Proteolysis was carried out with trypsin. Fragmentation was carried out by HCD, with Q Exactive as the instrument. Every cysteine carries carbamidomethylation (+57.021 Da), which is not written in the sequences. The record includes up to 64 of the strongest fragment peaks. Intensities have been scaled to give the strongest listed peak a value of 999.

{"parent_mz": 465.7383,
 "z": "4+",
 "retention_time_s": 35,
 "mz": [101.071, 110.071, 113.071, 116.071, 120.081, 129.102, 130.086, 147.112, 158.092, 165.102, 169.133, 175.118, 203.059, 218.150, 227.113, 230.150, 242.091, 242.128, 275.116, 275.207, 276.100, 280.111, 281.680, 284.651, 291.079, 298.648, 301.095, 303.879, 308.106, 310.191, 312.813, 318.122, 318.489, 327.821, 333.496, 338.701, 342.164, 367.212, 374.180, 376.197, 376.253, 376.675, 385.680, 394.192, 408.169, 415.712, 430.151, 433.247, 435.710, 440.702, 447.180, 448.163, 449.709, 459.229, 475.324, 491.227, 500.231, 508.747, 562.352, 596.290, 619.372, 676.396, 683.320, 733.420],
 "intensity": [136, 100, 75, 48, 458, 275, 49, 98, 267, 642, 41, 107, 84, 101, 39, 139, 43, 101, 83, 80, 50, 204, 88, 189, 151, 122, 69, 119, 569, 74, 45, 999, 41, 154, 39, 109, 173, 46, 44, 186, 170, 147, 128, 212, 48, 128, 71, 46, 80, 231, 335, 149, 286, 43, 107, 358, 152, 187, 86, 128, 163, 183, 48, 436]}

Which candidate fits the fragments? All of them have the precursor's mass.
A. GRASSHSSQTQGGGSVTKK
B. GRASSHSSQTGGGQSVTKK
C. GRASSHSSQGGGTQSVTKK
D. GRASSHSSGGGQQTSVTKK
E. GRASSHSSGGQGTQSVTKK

Option A: GRASSHSSQTQGGGSVTKK. b and y ions matched in the spectrum: 20 for A, 14 for B, 13 for C, 12 for D and 12 for E.

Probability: 99%
Peak annotations:
101.071  immonium Q
110.071  immonium H
129.102  y(1)-H2O
130.086  y(1)-NH3
147.112  y(1)
275.207  y(2)
281.680  y(5)++
298.648  b(6)++
310.191  y(6)++
338.701  y(7)++
342.164  b(7)++
367.212  y(8)++
376.253  y(3)
376.675  b(8)-H2O++
385.680  b(8)++
440.702  b(9)-H2O++
449.709  b(9)++
459.229  b(5)
475.324  y(4)
491.227  b(10)-H2O++
500.231  b(10)++
562.352  y(5)
596.290  b(6)
619.372  y(6)
676.396  y(7)
683.320  b(7)
733.420  y(8)